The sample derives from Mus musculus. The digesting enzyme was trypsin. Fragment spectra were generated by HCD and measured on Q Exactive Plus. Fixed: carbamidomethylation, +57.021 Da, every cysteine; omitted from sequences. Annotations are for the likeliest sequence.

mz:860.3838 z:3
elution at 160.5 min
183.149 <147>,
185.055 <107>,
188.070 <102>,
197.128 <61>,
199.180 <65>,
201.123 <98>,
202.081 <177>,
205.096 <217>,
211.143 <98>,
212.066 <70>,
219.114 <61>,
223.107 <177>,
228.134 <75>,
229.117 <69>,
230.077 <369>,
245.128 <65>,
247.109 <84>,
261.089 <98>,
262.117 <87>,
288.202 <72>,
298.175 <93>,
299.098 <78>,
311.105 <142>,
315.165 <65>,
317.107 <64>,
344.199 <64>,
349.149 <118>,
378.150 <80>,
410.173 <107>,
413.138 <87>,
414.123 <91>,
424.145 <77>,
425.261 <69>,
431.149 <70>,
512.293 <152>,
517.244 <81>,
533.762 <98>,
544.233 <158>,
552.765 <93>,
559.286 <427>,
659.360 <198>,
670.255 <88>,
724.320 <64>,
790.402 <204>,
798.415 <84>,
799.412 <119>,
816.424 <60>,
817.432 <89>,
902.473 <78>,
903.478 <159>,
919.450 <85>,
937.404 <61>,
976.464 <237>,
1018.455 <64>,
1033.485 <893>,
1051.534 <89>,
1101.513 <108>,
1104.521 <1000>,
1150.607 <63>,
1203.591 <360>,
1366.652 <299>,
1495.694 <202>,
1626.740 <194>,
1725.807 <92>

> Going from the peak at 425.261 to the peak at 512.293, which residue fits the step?
Gap of 87.032 observed, consistent with residue mass 87.032 for serine (S).

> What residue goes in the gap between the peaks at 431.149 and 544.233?
The spacing of 113.084 matches leucine or isoleucine (L/I), whose residue mass is 113.084.

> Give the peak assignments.
288.20: y2 | 425.26: y3 | 512.29: y4 | 659.36: y5 | 790.40: y6 | 919.45: y7 | 976.46: y8 | 1033.49: y9 | 517.24: y9++ | 1104.52: y10 | 552.77: y10++ | 1203.59: y11 | 1366.65: y12 | 1495.69: y13 | 1626.74: y14 | 1725.81: y15 | 1018.46: y17++ | 230.08: b2 | 317.11: b3 | 431.15: b4 | 544.23: b5 | 212.07: b2-H2O | 299.10: b3-H2O | 413.14: b4-H2O | 414.12: b4-NH3 | 202.08: a2 | 219.11: internal M[Oxidation]V-CO | 228.13: internal NL | 247.11: internal M[Oxidation]V | 261.09: internal ME | 311.11: internal YM[Oxidation] | 315.17: internal SNL | 378.15: internal M[Oxidation]VM | 410.17: internal YM[Oxidation]V

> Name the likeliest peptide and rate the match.
1. DNSNLYM[Oxidation]VMEYVAGGEMFSHLR, 90%
2. DNSNLYMVM[Oxidation]EYVAGGEMFSHLR, 10%